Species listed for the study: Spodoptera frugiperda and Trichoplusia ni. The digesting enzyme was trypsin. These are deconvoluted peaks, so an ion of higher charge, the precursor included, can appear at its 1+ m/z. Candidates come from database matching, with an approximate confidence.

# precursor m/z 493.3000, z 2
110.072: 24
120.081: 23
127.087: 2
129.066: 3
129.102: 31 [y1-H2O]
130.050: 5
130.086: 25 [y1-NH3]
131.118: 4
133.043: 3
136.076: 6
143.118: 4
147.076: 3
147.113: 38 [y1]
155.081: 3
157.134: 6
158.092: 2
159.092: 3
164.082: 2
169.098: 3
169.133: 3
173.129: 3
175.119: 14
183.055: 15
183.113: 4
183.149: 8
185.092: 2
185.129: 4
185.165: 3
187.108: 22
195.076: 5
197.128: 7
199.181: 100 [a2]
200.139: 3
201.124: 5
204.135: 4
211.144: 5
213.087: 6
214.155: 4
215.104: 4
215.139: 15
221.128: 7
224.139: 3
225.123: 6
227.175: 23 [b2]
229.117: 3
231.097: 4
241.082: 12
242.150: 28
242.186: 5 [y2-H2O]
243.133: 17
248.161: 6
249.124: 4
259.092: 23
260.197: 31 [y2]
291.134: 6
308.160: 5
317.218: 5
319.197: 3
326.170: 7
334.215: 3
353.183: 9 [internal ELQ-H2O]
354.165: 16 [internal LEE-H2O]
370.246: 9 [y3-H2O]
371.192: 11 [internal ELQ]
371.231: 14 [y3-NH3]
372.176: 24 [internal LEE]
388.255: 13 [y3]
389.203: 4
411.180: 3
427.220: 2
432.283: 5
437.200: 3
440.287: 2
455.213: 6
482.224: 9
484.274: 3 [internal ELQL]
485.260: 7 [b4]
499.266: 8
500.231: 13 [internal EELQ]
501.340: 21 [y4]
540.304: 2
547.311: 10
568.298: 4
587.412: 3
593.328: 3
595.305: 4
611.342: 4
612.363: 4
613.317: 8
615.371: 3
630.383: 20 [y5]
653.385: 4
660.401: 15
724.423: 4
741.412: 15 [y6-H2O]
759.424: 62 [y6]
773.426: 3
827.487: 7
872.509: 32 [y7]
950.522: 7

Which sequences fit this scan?
ILEELQLK
Confidence: very high, 99%
Not ruled out: none in contention